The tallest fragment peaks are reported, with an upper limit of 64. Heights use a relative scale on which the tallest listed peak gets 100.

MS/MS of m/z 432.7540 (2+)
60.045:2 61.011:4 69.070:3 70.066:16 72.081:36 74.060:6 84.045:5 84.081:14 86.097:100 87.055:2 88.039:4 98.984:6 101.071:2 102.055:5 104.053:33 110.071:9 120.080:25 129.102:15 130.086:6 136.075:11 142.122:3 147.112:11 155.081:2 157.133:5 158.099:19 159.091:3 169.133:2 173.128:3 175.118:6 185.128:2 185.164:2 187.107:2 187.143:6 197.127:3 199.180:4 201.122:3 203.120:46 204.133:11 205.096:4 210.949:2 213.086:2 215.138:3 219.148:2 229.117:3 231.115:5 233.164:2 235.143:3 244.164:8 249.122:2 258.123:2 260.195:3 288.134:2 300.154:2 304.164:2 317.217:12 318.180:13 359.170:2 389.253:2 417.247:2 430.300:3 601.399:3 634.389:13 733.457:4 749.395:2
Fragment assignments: V immonium (72.081), K-NH3 immonium (84.081), L/I immonium (86.097), M immonium (104.053), F immonium (120.080), y1-H2O (129.102), y1-NH3 (130.086), y1 (147.112), y2-NH3 (187.107), a2 (203.120), y2 (204.133), int GF (205.096), b2 (231.115), b3 (288.134), int VGF (304.164), y3 (317.217), int GFI (318.180), int VGFI (417.247), y4 (430.300), y6 (634.389), y7 (733.457)
Peptide: MVGFIIGK
How sure: secure, 99%
Alternatives: none found
Modified residues: none | Formula: C41H69N9O9S | Theoretical neutral mass: 863.4939 Da | Matched intensity: 66% | Cleavages seen: 7 of 7 | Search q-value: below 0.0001 | Protein's organism: Sparus aurata | Stretches of unproven order: none

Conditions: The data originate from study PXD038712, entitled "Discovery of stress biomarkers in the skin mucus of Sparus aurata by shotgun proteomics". Species of origin: Sparus aurata. Conditions of this sample: material: skin mucus; treatment: hypoxia. Enzyme: trypsin. Instrument | Q Exactive.